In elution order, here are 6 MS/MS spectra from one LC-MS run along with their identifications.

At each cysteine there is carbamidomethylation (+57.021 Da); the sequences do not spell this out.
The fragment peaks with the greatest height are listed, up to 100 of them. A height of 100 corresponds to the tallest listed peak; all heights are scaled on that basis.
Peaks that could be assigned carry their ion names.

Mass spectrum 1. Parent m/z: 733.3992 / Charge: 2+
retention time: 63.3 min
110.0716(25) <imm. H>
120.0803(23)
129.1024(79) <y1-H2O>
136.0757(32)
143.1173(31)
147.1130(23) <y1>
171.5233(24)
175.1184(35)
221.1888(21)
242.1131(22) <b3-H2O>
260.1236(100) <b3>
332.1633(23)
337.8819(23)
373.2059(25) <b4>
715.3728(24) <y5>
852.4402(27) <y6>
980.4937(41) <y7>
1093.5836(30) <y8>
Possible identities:
1. TSALIQHEWRPK: fairly confident, 90%
Chemical formula: C66H104N20O18
Error: +0.1 ppm
Share of listed intensity explained: 65%
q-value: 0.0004

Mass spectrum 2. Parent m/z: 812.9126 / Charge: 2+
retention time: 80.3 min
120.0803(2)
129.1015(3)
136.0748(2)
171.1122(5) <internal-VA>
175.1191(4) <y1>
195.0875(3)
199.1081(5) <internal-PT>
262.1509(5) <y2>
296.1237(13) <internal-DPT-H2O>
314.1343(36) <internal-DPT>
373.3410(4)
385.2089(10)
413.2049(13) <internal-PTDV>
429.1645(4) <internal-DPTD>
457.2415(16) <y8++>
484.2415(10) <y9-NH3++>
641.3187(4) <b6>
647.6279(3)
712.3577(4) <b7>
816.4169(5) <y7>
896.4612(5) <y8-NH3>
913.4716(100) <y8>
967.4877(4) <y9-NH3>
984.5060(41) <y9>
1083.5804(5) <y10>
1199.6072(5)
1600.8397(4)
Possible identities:
1. LDPTDVAPPLNTESR: fairly confident, 90%
Chemical formula: C69H113N19O26
Error: +0.1 ppm
Share of listed intensity explained: 88%
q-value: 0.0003

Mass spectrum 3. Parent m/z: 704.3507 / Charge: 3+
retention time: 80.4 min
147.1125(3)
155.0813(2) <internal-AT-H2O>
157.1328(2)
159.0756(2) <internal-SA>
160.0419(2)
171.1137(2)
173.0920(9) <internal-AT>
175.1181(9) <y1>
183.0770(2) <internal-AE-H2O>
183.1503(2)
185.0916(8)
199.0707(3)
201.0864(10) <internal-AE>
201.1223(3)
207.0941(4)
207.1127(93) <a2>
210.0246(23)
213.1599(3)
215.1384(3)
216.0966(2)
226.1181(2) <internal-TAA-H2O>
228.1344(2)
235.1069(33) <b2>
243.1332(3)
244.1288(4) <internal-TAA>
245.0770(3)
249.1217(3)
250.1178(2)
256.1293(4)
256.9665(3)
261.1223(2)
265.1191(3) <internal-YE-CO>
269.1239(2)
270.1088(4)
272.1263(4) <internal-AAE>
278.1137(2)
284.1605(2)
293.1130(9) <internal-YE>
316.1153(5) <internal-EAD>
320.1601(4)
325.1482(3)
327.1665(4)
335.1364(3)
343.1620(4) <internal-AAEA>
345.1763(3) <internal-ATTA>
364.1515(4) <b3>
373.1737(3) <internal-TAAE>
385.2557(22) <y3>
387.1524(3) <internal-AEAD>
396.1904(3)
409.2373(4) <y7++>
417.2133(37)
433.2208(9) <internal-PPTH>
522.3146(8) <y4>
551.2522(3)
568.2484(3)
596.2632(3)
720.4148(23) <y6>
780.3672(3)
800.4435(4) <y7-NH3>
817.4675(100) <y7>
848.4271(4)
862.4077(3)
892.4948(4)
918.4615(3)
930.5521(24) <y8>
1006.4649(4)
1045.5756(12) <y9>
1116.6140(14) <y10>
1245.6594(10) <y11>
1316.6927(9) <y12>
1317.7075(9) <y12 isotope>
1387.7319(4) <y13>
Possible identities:
1. AYESATTAAEADLPPTHPIR: confident, 99%
Chemical formula: C92H143N25O32
Error: -1.3 ppm
Share of listed intensity explained: 72%
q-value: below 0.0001

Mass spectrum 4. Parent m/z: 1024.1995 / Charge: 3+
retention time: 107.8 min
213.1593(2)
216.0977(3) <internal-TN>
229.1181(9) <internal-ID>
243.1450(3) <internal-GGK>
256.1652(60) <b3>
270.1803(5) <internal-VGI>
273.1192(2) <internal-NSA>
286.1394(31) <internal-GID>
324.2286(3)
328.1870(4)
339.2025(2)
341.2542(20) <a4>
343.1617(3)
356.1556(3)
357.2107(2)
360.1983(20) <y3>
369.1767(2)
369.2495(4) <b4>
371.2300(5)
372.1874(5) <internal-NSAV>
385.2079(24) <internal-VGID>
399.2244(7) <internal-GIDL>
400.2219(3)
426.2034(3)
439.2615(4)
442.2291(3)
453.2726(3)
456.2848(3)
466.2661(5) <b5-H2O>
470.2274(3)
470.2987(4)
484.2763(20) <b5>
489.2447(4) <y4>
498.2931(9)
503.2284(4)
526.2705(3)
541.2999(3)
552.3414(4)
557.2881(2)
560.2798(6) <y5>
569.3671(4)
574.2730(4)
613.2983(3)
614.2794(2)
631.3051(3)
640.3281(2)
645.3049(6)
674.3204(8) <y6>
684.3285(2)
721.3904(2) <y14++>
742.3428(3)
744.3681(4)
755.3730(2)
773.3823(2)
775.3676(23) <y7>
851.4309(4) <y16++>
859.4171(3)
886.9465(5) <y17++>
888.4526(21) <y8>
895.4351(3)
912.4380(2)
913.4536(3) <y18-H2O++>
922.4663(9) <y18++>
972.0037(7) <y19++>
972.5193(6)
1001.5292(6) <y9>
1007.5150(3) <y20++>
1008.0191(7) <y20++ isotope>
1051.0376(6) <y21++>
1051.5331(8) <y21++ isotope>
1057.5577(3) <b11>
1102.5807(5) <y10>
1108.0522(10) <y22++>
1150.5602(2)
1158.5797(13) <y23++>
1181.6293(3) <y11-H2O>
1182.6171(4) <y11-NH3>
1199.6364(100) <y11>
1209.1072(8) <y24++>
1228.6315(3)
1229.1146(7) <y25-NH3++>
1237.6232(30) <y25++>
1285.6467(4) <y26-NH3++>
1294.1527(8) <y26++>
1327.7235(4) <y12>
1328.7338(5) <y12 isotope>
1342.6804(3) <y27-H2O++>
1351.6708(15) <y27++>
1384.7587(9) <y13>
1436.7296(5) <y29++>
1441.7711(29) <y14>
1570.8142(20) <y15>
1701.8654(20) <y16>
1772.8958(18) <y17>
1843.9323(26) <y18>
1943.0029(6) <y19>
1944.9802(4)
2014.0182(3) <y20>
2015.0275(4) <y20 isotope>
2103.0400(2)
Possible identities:
1. VVGIDLGTTNSAVAAMEGGKPTIITNAEGQR: confident, 99%
Chemical formula: C129H220N38O46S
Error: +0.1 ppm
Share of listed intensity explained: 84%
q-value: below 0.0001

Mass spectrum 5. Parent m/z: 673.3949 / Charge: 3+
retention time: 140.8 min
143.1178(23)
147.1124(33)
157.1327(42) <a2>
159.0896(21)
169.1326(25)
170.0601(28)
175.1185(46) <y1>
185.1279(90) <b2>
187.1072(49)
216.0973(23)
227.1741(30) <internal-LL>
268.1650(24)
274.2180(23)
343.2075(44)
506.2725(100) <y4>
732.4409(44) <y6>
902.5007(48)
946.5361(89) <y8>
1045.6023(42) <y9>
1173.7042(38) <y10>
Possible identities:
1. LAIFETGIKVVDLLAPYR: fairly confident, 90%
Chemical formula: C96H156N22O25
Error: +0.8 ppm
Share of listed intensity explained: 60%
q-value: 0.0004

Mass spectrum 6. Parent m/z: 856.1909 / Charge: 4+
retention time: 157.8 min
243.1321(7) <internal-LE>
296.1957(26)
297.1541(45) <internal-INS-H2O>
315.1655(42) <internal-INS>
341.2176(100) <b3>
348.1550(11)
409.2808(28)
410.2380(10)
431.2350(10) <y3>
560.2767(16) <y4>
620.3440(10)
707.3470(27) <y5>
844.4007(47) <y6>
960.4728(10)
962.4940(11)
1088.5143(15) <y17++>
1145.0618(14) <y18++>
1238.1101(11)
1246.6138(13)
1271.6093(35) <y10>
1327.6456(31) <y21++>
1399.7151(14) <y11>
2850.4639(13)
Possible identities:
1. LNLINSIYTTLEQLENYKNEAIHFEQQR: fairly confident, 90%
Chemical formula: C152H237N41O49
Error: +0.9 ppm
Share of listed intensity explained: 74%
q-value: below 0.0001

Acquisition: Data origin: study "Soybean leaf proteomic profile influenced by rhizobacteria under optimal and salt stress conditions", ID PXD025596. This one is from Glycine max. Soybean seeds were inoculated with the rhizobacteria Rhizobium sp. SL42, Hydrogenophaga sp. SL48, or both, with or without Bradyrhizobium japonicum, and grown under optimal or 150 mM NaCl conditions. Leaf proteomes were compared between inoculated and control plants to study growth promotion and salt stress responses. Recorded for this sample: material: leaf; setting: growth chamber, vermiculite; time: 28 days after planting. The proteins had been digested by trypsin. MS instrument: Q Exactive HF.